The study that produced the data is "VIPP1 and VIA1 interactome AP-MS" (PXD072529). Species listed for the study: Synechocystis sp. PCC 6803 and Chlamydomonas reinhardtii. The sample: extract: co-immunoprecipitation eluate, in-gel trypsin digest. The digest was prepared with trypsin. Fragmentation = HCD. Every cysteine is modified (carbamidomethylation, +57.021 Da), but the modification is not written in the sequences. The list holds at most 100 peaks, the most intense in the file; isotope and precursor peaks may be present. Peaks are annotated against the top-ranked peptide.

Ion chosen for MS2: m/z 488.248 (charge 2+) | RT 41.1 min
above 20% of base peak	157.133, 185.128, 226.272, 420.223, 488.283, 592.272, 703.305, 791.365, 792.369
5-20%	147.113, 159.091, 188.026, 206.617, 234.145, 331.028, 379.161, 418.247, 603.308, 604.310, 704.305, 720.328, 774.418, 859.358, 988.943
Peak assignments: 147.113 y1 +K, 234.145 y2 +S, 420.223 y3 +W, 592.272 y5 +GD, 720.328 y6 +Q, 791.365 y7 +A, 185.128 b2 +AL, 703.305 y6-NH3, 157.133 a2, 159.091 imm(W), 704.305 y6-NH3 isotope, 792.369 y7 isotope
Best candidate: ALAQGDWSK (0.99)
Theoretical neutral mass: 974.4821 Da; Matched intensity: 66%; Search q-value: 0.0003; Observed mass: 974.481 Da; Order taken from the database: A1-L2, G5-D6